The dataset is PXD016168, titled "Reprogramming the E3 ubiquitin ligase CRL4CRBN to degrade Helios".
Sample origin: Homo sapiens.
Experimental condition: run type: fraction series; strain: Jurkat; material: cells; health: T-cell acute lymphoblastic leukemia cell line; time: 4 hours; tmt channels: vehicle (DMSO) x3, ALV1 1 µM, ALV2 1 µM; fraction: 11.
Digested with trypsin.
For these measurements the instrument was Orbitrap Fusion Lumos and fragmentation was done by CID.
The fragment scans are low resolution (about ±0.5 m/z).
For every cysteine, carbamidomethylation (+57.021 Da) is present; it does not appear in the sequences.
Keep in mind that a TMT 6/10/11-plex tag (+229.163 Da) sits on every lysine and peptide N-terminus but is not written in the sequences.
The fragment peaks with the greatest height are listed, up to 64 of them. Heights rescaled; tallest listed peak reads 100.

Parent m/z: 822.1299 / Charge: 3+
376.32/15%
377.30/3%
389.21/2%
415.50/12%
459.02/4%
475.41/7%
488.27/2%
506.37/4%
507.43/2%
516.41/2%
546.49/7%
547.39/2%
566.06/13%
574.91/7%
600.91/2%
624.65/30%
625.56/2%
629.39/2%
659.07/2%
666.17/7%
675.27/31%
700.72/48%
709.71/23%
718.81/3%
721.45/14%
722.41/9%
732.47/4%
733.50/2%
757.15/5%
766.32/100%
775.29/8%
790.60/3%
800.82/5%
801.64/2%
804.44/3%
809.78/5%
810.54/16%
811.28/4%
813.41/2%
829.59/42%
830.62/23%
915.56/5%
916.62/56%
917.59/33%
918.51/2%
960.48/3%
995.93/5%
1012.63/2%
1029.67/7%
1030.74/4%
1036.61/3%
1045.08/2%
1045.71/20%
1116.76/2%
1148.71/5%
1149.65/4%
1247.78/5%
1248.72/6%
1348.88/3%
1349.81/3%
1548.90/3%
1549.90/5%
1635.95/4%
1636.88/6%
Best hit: YISQPGSSVVTSLSPGEAVK - 0.99
Formula: C104[13C]8H184N24[15N]2O35
Calculated mass: 2463.3626 Da
Error: +2.1 ppm
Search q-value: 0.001
Protein's organism: Homo sapiens
Observed mass: 2463.368 Da
Specificity: one end was not made by the enzyme
Labelled peaks: b(13)-18^2 at 766.32 | y(7) at 916.62 | y(6) at 829.59 | y(7) iso1 at 917.59 | b(11)^2 at 675.27 | b(10)^2 at 624.65 | b(12)-18^2 at 709.71 | y(6) iso1 at 830.62 | y(1) at 376.32 | b(4) at 721.45 | y(6)^2 at 415.50 | b(13)^2 at 775.29 | y(3) at 546.49 | y(2) at 475.41 | y(8) at 1029.67 | b(9) at 1148.71 | b(10) at 1247.78 | y(5) at 732.47 | y(7)^2 at 459.02 | b(9) iso1 at 1149.65 | b(14) at 1635.95 | y(8) iso1 at 1030.74 | b(2) at 506.37 | b(11) at 1348.88 | b(11) iso1 at 1349.81 | y(1) iso1 at 377.30 | b(13) at 1548.90 | b(19)^2 at 1045.08 | y(5) iso1 at 733.50 | y(11)^2 at 659.07 | y(9) at 1116.76 | y(3) iso1 at 547.39